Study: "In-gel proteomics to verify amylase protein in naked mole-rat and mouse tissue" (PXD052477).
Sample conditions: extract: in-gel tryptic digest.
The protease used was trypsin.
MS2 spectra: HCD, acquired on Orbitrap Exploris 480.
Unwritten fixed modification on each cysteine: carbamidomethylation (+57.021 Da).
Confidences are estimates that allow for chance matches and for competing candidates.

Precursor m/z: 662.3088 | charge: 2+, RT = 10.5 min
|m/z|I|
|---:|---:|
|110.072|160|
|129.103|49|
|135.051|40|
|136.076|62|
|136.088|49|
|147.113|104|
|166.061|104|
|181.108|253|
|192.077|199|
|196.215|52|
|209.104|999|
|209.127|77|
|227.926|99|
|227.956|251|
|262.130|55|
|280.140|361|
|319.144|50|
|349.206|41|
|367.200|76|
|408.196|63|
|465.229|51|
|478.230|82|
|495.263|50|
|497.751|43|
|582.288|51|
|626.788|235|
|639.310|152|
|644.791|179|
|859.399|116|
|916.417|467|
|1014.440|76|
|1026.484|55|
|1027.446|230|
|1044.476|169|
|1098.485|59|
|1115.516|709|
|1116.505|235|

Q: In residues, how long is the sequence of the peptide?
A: 13 residues in total.

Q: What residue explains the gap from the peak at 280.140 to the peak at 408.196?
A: A residue mass of 128.059, that of glutamine (Q), matches the observed gap of 128.056.

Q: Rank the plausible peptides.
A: AHAQGGYGSQGYK
Confidence: 99%

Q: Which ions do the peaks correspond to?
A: {"y1+": 147.113, "y3+": 367.200, "y4+": 495.263, "y5+": 582.288, "y6+": 639.310, "y8+": 859.399, "y9+": 916.417, "y10+": 1044.476, "y11+": 1115.516, "y12++": 626.788, "b2+": 209.104, "b3+": 280.140, "b4+": 408.196, "b5+": 465.229, "b11+": 1014.440, "y1-H2O+": 129.103, "y4-NH3+": 478.230, "y10-H2O+": 1026.484, "y10-NH3+": 1027.446, "y11-NH3+": 1098.485, "b3-H2O+": 262.130, "a2+": 181.108, "Imm-H": 110.072, "Imm-Y": 136.076}

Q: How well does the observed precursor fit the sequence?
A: The theoretical m/z is 662.3075, which gives an error of +2.0 ppm.